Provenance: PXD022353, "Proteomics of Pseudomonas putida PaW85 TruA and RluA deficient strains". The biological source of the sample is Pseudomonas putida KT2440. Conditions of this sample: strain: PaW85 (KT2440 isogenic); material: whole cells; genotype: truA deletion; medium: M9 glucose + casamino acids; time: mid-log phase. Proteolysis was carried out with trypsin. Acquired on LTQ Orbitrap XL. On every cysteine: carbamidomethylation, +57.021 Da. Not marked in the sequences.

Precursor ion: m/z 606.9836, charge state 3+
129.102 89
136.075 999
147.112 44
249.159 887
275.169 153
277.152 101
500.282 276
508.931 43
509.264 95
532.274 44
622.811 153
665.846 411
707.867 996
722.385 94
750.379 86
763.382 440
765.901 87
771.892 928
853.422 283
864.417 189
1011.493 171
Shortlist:
* LYQGILNRDVDQEGAK | very likely, 90%
Mods: none
Molecular formula: C78H127N23O27
Calculated mass: 1817.9272 Da
Share of listed intensity explained: 78%
Backbone bonds with an ion: 7 of 15
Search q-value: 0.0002
Species: Pseudomonas putida
Order not shown by the fragments: G4-I5, L6-D11, Q12-E13, G14-A15
Peak identities: 129.10 [y1-H2O], 136.08 [immonium Y], 147.11 [y1], 249.16 [a2], 275.17 [y3], 277.15 [b2], 532.27 [y5], 622.81 [y11 2+], 707.87 [y13 2+], 763.38 [y14-NH3 2+], 771.89 [y14 2+], 853.42 [y15 2+]